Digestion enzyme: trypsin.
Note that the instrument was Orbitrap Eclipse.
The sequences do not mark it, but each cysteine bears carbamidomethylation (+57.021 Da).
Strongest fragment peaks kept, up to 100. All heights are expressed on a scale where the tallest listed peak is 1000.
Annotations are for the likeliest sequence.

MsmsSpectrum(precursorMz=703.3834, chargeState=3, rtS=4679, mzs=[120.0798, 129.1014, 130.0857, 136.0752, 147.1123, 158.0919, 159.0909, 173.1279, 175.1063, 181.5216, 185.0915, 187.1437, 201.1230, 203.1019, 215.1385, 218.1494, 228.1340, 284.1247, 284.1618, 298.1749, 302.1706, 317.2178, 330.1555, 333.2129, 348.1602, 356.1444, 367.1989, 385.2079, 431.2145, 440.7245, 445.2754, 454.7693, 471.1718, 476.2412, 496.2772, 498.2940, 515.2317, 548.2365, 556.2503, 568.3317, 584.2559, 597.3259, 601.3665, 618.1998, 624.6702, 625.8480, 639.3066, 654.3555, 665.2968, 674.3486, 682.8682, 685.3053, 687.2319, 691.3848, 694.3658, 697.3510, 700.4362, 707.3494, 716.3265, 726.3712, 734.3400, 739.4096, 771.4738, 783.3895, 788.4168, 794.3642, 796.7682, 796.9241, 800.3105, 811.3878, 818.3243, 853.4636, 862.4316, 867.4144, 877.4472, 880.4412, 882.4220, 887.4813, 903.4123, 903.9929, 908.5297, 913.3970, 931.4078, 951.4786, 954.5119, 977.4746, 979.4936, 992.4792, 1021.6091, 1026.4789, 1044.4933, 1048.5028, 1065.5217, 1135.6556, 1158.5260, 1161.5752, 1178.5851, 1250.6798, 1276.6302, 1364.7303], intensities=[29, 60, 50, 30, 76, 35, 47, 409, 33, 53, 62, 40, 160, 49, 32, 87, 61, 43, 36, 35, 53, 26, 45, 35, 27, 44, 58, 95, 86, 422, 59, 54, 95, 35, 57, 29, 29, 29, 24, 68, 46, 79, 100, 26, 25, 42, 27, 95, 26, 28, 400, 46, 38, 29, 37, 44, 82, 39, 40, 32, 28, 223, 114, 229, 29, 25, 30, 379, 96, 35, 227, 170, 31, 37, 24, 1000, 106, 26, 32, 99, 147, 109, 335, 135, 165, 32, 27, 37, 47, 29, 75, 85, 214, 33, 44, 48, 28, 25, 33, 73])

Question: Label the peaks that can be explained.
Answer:
| m/z | ion |
|---|---|
| 147.1123 | y1 |
| 218.1494 | y2 |
| 317.2178 | y3 |
| 445.2754 | y5 |
| 601.3665 | y7 |
| 700.4362 | y8 |
| 771.4738 | y9 |
| 908.5297 | y10 |
| 454.7693 | y10²⁺ |
| 1021.6091 | y11 |
| 1135.6556 | y12 |
| 568.3317 | y12²⁺ |
| 1250.6798 | y13 |
| 625.8480 | y13²⁺ |
| 654.3555 | y14²⁺ |
| 1364.7303 | y15 |
| 682.8682 | y15²⁺ |
| 739.4096 | y16²⁺ |
| 796.9241 | y17²⁺ |
| 853.4636 | y18²⁺ |
| 903.9929 | y19²⁺ |
| 954.5119 | y20²⁺ |
| 201.1230 | b2 |
| 302.1706 | b3 |
| 129.1014 | y1-H2O |
| 130.0857 | y1-NH3 |
| 674.3486 | y15-NH3²⁺ |
| 788.4168 | y17-NH3²⁺ |
| 284.1618 | b3-H2O |
| 385.2079 | b4-H2O |
| 498.2940 | b5-H2O |
| 173.1279 | a2 |
| 228.1340 | int. LGG |
| 431.2145 | int. TTLD |

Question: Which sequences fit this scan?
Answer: SITTLDLGGN(+0.98)NIHAVGVGAVAK (confidence 0.98)

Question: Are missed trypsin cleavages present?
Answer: None present.

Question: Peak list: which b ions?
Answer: b2 and b3.